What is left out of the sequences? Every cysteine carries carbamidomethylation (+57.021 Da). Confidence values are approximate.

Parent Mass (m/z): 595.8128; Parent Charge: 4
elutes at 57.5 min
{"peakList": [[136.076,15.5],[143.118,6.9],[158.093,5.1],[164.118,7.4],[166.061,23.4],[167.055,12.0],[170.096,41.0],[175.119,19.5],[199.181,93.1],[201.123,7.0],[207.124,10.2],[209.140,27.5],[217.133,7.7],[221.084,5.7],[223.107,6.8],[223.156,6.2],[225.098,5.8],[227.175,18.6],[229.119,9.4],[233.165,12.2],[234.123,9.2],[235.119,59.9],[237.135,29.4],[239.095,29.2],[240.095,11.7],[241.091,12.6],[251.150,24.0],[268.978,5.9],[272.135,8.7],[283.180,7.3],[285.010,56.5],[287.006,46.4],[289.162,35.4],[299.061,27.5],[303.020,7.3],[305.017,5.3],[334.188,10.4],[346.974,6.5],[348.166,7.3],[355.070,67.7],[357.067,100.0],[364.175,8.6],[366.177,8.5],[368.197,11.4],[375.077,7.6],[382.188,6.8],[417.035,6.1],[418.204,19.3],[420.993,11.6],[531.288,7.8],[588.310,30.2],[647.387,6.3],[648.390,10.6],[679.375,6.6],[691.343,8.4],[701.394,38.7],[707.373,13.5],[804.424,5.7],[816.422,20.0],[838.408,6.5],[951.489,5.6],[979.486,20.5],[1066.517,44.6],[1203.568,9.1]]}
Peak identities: y1 +R = 175.119, y2 +N = 289.162, y3 +E = 418.204, y4 +I = 531.288, y5 +G = 588.310, y6 +L = 701.394, y7 +D = 816.422, y8 +Y = 979.486, y9 +S = 1066.517, y10 +H = 1203.568, b2 +LI = 227.175, y1-NH3 = 158.093, y2-NH3 = 272.135, a2 = 199.181, internal PHV = 334.188, internal HVE-H2O = 348.166, internal HVE = 366.177, internal FPH = 382.188, internal PHVELD = 691.343, immonium Y = 136.076
Peptide call: LIFPHVELDLHSYDLGIENR
Certainty: 99%
Chemical formula: C109H166N28O32; Matched intensity: 35%; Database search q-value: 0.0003; Taxon: Equus caballus; Precursor neutral mass: 2379.222 Da; Order not shown by the fragments: F3-L10

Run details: Derived from Equus caballus. The sample: material: synovial fluid; health: osteoarthritis; extract: ProteoMiner low-abundance protein enrichment, on-bead tryptic digest. Peptides were produced with trypsin as the protease. The mass spectrometer was Q Exactive.